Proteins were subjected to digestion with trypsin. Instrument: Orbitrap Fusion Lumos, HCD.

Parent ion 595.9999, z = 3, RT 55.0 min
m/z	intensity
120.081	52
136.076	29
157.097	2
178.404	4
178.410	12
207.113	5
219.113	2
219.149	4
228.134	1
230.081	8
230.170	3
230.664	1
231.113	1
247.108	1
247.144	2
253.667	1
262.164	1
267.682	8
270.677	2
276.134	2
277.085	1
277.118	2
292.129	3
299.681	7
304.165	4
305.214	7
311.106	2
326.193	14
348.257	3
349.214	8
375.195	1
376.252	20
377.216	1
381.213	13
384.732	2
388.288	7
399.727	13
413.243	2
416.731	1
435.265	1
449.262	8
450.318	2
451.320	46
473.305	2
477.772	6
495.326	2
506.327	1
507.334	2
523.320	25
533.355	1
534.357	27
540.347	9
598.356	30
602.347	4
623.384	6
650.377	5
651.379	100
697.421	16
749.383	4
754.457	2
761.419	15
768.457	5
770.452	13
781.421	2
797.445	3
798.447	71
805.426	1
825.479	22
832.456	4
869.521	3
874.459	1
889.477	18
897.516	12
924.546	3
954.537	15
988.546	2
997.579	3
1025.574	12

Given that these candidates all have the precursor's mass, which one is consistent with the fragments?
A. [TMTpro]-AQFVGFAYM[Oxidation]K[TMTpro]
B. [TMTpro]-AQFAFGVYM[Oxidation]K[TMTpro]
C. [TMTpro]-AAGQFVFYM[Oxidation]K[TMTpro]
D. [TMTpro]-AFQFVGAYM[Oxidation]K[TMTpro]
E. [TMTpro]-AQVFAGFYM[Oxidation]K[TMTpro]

D, which is [TMTpro]-AFQFVGAYM[Oxidation]K[TMTpro].

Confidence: almost certain, 99%
Ions assigned: 120.081 -> F immonium, 136.076 -> Y immonium, 157.097 -> int VG, 219.149 -> int FV-CO, 228.134 -> int VGA, 247.144 -> int FV, 267.682 -> y2-CH4SO^2, 276.134 -> int FQ, 292.129 -> int GAY, 299.681 -> y2^2, 304.165 -> int FVG, 305.214 -> cleaved tag, 311.106 -> int YM[Oxidation], 348.257 -> a1, 349.214 -> y3-CH4SO^2, 376.252 -> b1, 381.213 -> y3^2, 384.732 -> y4-CH4SO^2, 416.731 -> y4^2, 451.320 -> y1, 495.326 -> a2, 523.320 -> b2, 534.357 -> y2-CH4SO, 598.356 -> y2, 623.384 -> a3, 651.379 -> b3, 697.421 -> y3-CH4SO, 761.419 -> y3, 768.457 -> y4-CH4SO, 770.452 -> a4, 781.421 -> b4-NH3, 798.447 -> b4, 825.479 -> y5-CH4SO, 832.456 -> y4, 869.521 -> a5, 889.477 -> y5, 897.516 -> b5, 924.546 -> y6-CH4SO, 954.537 -> b6, 988.546 -> y6, 997.579 -> a7, 1025.574 -> b7